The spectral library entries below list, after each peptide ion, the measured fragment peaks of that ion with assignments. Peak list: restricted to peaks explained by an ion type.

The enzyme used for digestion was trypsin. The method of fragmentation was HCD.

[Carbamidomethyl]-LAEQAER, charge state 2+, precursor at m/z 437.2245
84.045 5 = imm(E-H2O)
86.097 19 = imm(L/I)
101.071 15 = imm(Q)
102.055 3 = imm(E)
143.117 100 = a1
158.092 3 = y1-NH3
175.119 14 = y1
214.154 25 = a2
242.150 6 = b2
371.191 2 = b3
375.196 4 = y3
486.233 2 = y4-NH3
503.256 9 = y4
614.283 2 = y5-H2O
615.273 2 = y5-NH3
632.297 26 = y5
703.334 26 = y6
Estimated confidence: strong

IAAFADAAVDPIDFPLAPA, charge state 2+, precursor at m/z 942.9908
157.133 3 = a2
169.097 6 = y2-H2O
185.128 5 = b2
187.107 100 = y2
256.165 6 = b3
258.144 9 = y3
282.181 17 = internal PLA
290.149 4 = internal AAF
326.170 14 = internal DPI
334.138 2 = internal FAD
358.213 2 = internal FPL
361.186 3 = internal AAFA
405.177 4 = internal AFAD
429.249 4 = internal FPLA
441.198 6 = internal DPID
468.281 5 = y5
473.239 7 = internal PIDF
660.337 3 = b7
683.371 3 = internal PIDFPL
731.372 3 = b8
830.440 4 = b9
945.466 6 = b10
Estimated confidence: very strong

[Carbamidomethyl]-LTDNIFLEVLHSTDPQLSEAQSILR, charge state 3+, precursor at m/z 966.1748
200.137 8 = internal NI-CO
201.121 10 = internal LS
226.117 23 = internal PQ
228.132 14 = internal NI
244.164 23 = a2
254.148 8 = b2-H2O
261.157 9 = internal IF
272.158 30 = b2
343.159 8 = internal DNI
369.176 12 = b3-H2O
387.183 17 = b3
390.199 9 = internal FLE
441.170 11 = internal HSTD
501.226 42 = b4
586.316 15 = a5
596.304 9 = b5-H2O
612.342 10 = y11-H2O++
614.310 49 = b5
687.418 17 = y6
761.374 9 = b6
816.462 14 = y7
832.413 9 = y15-H2O++
841.415 21 = y15++
897.967 8 = y16++
903.482 49 = y8
1003.503 8 = b8
1016.571 23 = y9
1068.557 9 = y19++
1069.061 14 = y19++ isotope
1142.084 20 = y20++
1241.676 100 = y11
1255.642 10 = y22++
1313.174 16 = y23++
1356.693 16 = y12
1363.712 12 = y24++
1364.196 23 = y24++ isotope
1457.750 18 = y13
1458.773 14 = y13 isotope
1544.790 32 = y14
1681.836 25 = y15
1794.915 12 = y16
Estimated confidence: strong